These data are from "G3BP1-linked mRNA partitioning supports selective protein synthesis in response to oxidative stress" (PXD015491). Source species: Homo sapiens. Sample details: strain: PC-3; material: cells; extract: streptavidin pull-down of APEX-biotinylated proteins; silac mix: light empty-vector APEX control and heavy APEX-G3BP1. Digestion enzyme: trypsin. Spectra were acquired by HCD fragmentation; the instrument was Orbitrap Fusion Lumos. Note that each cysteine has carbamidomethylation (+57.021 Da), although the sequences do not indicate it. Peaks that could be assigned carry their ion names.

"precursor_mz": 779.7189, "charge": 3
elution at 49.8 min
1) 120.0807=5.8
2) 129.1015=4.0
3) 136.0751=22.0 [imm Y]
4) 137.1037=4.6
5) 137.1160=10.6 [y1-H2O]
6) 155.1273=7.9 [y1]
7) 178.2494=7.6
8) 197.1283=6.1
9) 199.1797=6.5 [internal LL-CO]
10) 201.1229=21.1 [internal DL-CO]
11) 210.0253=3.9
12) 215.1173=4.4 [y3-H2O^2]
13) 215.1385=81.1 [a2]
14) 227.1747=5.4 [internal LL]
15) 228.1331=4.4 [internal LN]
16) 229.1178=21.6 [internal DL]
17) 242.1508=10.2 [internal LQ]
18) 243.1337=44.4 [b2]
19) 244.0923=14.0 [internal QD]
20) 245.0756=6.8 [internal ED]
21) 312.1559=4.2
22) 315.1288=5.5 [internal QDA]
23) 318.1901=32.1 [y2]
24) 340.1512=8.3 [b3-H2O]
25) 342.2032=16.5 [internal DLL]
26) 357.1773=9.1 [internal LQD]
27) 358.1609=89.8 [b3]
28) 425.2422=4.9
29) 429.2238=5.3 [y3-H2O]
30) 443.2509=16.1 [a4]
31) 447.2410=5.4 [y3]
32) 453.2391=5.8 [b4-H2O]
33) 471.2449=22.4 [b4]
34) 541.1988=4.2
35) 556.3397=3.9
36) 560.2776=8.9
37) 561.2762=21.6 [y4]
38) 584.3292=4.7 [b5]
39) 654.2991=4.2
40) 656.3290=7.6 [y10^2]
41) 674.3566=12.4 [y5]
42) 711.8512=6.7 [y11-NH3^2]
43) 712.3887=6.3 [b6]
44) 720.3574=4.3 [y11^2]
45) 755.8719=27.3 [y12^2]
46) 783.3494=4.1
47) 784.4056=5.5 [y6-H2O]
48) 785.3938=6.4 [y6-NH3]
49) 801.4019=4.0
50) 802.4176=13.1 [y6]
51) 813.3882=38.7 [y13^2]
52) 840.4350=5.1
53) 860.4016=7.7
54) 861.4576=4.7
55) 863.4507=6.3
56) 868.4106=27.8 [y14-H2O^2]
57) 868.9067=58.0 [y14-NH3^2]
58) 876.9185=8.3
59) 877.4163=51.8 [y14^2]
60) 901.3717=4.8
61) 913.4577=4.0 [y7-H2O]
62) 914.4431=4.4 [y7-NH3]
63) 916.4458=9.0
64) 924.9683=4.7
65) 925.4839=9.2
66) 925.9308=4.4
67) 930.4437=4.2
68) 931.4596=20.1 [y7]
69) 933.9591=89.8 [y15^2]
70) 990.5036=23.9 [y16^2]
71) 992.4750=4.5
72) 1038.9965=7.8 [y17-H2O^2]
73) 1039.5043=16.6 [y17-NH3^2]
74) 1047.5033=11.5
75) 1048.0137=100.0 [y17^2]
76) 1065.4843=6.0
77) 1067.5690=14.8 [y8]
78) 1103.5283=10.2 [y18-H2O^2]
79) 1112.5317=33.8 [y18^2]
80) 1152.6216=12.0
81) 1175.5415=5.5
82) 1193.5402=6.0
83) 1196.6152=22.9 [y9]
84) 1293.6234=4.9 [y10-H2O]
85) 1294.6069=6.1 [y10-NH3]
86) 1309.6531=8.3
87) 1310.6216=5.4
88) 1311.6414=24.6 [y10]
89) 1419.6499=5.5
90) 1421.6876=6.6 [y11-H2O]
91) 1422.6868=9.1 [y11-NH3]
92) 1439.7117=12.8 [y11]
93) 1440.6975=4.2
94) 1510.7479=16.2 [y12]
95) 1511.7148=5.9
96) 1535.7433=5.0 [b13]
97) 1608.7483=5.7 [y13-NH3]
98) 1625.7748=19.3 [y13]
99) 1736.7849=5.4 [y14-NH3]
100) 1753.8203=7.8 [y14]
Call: LEDLLQDAQDEK(+8)EQLNEYK(+8) (99%)
Mods: a heavy SILAC label on K12 and a heavy SILAC label on K19
Chemical formula: C87[13C]12H157N21[15N]4O39
Precursor mass error: -0.2 ppm
Backbone bonds with an ion: 18 of 18
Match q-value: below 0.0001
Protein's organism: Homo sapiens
Measured neutral mass: 2336.135 Da
Residues the ladder does not order: none